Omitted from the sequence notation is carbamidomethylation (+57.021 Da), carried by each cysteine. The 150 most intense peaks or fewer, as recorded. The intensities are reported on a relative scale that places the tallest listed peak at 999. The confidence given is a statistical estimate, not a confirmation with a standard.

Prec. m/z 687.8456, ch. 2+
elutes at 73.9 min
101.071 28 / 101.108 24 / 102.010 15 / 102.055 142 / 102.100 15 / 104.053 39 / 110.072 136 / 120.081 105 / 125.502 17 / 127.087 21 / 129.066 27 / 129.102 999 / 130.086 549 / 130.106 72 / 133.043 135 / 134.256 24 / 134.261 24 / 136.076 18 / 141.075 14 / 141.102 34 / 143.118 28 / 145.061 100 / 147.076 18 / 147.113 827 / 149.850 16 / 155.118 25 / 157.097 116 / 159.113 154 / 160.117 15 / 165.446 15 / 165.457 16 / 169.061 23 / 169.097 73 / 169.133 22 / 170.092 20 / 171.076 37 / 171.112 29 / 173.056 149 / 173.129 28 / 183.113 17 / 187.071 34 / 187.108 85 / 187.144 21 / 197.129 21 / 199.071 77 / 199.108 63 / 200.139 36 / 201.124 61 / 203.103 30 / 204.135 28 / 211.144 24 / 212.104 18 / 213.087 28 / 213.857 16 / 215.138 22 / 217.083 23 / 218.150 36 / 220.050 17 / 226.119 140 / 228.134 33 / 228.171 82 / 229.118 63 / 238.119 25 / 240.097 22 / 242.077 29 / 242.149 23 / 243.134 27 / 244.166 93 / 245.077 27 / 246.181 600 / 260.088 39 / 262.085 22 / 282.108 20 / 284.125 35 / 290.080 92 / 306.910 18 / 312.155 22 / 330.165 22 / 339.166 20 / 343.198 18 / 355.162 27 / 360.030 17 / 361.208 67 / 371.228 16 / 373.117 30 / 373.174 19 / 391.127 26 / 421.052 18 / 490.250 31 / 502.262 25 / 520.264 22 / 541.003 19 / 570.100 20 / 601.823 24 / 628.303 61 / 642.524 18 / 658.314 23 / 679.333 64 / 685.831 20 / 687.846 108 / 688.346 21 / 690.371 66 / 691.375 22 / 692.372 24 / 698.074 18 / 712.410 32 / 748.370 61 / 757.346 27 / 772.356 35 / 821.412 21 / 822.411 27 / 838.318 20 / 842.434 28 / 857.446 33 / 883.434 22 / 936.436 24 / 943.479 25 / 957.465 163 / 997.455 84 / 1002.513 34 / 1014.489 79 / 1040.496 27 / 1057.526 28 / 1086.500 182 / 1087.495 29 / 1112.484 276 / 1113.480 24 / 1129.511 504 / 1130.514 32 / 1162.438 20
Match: (+43.01)-ESLERNLEDVK - high, 90%
PTMs: carbamylation on the N-terminus
Molecular formula: C56H95N17O23
Monoisotopic mass: 1373.6787 Da
Error: -1.5 ppm
Explained intensity: 61%
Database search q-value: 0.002
Organism: Mus musculus
Neutral mass: 1373.677 Da
Residues whose order the peaks leave open: E4-R5
Peak assignments: 101.11 K immonium | 102.06 E immonium | 129.10 y1-H2O | 130.09 y1-NH3 | 130.11 y1-H2O isotope | 145.06 a1 | 147.11 y1 | 173.06 b1 | 173.13 int. SL-CO | 183.11 int. SL-H2O | 200.14 int. NL-CO | 201.12 int. SL | 215.14 int. LE-CO | 217.08 int. ED-CO | 228.13 int. NL | 228.17 y2-H2O | 242.08 b2-H2O | 243.13 int. LE | 245.08 int. ED | 246.18 y2 | 260.09 b2 | 312.16 int. SLE-H2O | 330.17 int. SLE | 343.20 y3-H2O | 355.16 b3-H2O | 361.21 y3 | 373.17 b3 | 490.25 y4 | 601.82 y10++ | 658.31 b5 | 679.33 prec-NH3++ | 687.85 prec++ | 688.35 prec++ isotope | 772.36 b6 | 997.46 b8-NH3 | 1002.51 y8 | 1014.49 b8 | 1112.48 b9-NH3 | 1113.48 b9-NH3 isotope | 1129.51 b9 | 1130.51 b9 isotope

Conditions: Organism of origin: Mus musculus. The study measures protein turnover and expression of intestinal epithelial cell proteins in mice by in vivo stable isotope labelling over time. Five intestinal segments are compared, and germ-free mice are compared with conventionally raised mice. The sample: fraction: SAX fraction pH 11. Protein cleavage by trypsin. The method of fragmentation was HCD.